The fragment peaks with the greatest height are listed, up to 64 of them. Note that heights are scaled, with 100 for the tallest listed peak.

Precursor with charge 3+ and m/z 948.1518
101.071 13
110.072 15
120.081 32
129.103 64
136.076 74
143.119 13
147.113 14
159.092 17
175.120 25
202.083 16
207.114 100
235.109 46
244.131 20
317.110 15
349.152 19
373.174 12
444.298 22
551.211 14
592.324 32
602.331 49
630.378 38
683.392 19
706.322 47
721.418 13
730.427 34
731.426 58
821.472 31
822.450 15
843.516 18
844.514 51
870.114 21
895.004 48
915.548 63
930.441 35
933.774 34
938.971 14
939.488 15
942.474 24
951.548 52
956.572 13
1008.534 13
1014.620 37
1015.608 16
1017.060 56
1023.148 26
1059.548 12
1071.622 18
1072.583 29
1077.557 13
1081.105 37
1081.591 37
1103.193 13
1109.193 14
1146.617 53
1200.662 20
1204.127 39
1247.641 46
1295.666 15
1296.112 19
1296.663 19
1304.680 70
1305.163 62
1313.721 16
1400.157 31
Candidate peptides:
1. AYNSDMQMLFAEKIEDLIKGGNNIK - 99%
PTMs: none | Chemical formula: C124H200N32O40S2 | Mass error: +10.4 ppm | Share of listed intensity explained: 59% | Neutral mass: 2841.434 Da | Order taken from the database: A1-Y2, A11-E12, G20-I24
Ion assignments: 101.071 is immonium Q | 120.081 is immonium F | 129.103 is y1-H2O | 136.076 is immonium Y | 147.113 is y1 | 202.083 is internal NS | 207.114 is a2 | 235.109 is b2 | 317.110 is internal NSD | 349.152 is b3 | 551.211 is b5 | 592.324 is y11-NH3++ | 602.331 is y6 | 721.418 is y13++ | 730.427 is y7 | 821.472 is y15++ | 843.516 is y8 | 870.114 is y23+++ | 895.004 is y16++ | 942.474 is parent-NH3+++ | 951.548 is y17++ | 956.572 is y9 | 1008.534 is y18-NH3++ | 1017.060 is y18++ | 1071.622 is y10 | 1072.583 is y19-NH3++ | 1081.105 is y19++ | 1146.617 is y20++ | 1200.662 is y11 | 1204.127 is y21++ | 1247.641 is y22++ | 1295.666 is y23-H2O++ | 1304.680 is y23++ | 1313.721 is y12

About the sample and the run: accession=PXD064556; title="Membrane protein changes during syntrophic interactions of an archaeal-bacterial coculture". Species in the dataset: Nitratidesulfovibrio vulgaris str. Hildenborough and Methanococcus maripaludis S2. Conditions of this sample: material: whole cells; medium: CCMA medium, anaerobic, 37 °C; time: stationary phase. The proteins underwent trypsin digestion. The spectra come from Orbitrap Exploris 480, and fragmentation was by HCD.